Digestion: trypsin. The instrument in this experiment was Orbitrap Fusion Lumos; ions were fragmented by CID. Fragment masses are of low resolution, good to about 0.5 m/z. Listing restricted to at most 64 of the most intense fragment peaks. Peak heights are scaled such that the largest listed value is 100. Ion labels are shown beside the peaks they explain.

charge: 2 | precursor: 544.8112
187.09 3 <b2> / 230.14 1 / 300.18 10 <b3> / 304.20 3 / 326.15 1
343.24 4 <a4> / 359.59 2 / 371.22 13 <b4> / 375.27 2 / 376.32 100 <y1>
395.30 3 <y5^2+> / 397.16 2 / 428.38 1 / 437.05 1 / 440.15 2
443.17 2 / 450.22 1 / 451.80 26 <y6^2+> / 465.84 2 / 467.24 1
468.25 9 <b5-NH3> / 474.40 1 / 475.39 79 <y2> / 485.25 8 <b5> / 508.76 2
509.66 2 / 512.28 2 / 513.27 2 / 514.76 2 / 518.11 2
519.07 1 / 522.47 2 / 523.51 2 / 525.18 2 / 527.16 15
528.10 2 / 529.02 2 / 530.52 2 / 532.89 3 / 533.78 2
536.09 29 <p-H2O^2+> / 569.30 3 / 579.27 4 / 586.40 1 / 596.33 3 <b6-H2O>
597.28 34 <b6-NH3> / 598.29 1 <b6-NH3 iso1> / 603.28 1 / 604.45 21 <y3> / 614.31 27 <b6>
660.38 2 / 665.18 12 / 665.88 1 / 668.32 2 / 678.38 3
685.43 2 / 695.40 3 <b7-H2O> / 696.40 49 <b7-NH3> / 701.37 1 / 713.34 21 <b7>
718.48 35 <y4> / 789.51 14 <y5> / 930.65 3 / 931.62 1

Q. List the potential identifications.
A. {"GELANEVK[+229.1629]": "confident, 99%"}